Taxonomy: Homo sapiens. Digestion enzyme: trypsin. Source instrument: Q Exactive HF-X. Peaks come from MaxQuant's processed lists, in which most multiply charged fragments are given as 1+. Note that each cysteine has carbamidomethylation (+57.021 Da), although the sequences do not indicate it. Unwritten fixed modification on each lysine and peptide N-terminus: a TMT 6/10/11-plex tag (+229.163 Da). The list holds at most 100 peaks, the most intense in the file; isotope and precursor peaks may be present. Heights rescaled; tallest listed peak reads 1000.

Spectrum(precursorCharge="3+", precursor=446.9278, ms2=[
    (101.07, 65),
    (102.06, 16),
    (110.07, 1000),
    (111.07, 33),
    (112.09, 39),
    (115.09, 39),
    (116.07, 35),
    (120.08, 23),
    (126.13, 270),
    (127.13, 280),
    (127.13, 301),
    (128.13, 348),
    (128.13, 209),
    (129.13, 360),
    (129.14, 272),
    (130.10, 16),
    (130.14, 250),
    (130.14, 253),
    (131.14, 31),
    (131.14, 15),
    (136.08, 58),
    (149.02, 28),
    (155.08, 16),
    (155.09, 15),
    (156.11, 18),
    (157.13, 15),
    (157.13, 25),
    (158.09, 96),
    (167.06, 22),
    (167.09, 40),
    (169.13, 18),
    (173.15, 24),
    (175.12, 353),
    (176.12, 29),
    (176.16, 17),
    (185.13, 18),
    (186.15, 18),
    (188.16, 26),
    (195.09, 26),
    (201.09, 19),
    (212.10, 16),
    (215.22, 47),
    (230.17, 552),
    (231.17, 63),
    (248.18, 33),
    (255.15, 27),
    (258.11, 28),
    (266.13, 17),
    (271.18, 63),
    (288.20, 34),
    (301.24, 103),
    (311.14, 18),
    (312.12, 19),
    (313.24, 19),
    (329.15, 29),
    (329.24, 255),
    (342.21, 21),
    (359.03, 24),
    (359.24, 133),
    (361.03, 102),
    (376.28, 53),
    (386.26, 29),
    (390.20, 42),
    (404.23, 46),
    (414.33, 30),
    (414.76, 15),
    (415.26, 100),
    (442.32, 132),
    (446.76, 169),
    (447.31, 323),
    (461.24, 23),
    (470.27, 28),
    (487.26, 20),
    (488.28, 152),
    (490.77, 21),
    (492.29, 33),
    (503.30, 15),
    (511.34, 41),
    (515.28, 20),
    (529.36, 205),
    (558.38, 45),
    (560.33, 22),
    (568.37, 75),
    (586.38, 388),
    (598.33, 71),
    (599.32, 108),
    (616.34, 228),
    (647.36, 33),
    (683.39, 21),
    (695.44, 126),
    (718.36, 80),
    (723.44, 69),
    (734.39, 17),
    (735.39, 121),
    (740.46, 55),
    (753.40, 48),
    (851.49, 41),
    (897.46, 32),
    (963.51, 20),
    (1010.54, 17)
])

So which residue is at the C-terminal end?
It is arginine (R).

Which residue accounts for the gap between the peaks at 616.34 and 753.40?
The residue matching the gap of 137.06 is histidine (H), residue mass 137.06.

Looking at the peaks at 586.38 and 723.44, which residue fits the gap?
The gap is 137.06, which matches histidine (H), residue mass 137.06.

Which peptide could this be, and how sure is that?
VISGHQEALR 99%

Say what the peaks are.
ion	m/z
imm. Q	101.07
imm. E	102.06
imm. H	110.07
imm. H iso1	111.07
imm. R-NH3	112.09
reporter	126.13
reporter	127.13
reporter	127.13
reporter	128.13
reporter	128.13
reporter	129.13
reporter	129.14
reporter	130.14
reporter	130.14
reporter	131.14
reporter	131.14
internal AL-CO	157.13
y1-NH3	158.09
internal GH-CO	167.09
y1	175.12
y1 iso1	176.12
internal AL	185.13
internal GH	195.09
internal EA	201.09
intact tag	230.17
intact tag iso1	231.17
internal QE	258.11
internal HQ	266.13
y2-NH3	271.18
y2	288.20
a1	301.24
internal QEA-H2O	311.14
internal QEA	329.15
b1	329.24
y3-NH3	342.21
y3	359.24
a2	414.33
b2	442.32
y4-H2O	470.27
y4	488.28
b7²⁺	490.77
b3-H2O	511.34
b3	529.36
a4	558.38
b4-H2O	568.37
b4	586.38
y5-H2O	598.33
y5-NH3	599.32
y5	616.34
a5	695.44
b5	723.44
y6-H2O	735.39
y6	753.40
b6	851.49
y8	897.46
b7-NH3	963.51
y9	1010.54

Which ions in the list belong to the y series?
y1, y2, y3, y4, y5, y6, y8 and y9.

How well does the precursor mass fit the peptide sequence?
Calculated m/z 446.9279 implies an error of -0.2 ppm.

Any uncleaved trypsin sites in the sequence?
No, none.